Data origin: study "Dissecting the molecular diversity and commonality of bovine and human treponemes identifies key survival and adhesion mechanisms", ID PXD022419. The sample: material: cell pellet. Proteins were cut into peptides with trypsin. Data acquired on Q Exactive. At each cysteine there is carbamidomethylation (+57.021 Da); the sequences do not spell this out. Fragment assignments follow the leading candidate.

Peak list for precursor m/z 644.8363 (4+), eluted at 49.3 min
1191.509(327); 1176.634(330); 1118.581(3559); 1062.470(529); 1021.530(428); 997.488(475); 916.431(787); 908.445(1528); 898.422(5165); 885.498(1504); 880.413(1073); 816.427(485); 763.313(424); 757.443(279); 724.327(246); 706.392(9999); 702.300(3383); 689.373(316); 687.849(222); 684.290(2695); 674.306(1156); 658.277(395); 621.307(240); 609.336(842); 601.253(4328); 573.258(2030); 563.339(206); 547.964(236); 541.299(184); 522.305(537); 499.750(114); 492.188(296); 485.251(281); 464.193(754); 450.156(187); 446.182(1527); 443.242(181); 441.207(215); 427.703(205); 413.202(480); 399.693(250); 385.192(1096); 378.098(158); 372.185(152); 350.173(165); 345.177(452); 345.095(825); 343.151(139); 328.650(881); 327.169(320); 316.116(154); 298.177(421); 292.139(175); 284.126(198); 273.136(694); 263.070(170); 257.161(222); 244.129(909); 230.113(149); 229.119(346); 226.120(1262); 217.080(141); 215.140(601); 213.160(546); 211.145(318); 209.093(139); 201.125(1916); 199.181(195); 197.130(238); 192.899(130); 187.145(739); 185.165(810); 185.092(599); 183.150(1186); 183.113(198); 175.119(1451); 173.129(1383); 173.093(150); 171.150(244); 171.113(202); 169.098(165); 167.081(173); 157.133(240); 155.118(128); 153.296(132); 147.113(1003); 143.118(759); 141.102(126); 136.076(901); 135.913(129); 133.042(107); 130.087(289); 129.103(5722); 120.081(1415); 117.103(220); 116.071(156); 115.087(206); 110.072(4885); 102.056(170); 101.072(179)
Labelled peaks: 175.119 -> y(1) | 522.305 -> y(4) | 609.336 -> y(5) | 706.392 -> y(6) | 908.445 -> y(8) | 1021.530 -> y(9) | 1118.581 -> y(10) | 464.193 -> b(3) | 601.253 -> b(4) | 702.300 -> b(5) | 916.431 -> b(7) | 257.161 -> y(2)-NH3 | 446.182 -> b(3)-H2O | 684.290 -> b(5)-H2O | 898.422 -> b(7)-H2O | 997.488 -> b(8)-H2O | 273.136 -> a(2) | 573.258 -> a(4) | 674.306 -> a(5) | 167.081 -> int. PS-H2O | 173.129 -> int. TV-CO | 183.113 -> int. TV-H2O | 183.150 -> int. PI-CO | 185.092 -> int. PS | 187.145 -> int. TL-CO | 197.130 -> int. TL-H2O | 201.125 -> int. TV | 211.145 -> int. PI | 215.140 -> int. TL | 217.080 -> int. TD | 244.129 -> int. DK | 298.177 -> int. PIS | 327.169 -> int. TDK-H2O | 345.177 -> int. TDK | 413.202 -> int. PISD | 110.072 -> Imm-H | 120.081 -> Imm-F | 136.076 -> Imm-Y
What it could be:
  HYYHTLTVVTDKPISDPSFTVR - 0.99
Modified residues: none | Calculated mass: 2575.3071 Da | Matched intensity: 69% | Cleavages seen: 11 of 21 | Order not shown by the fragments: H1-Y3, L6-T7, V8-K12, S15-D16, F19-V21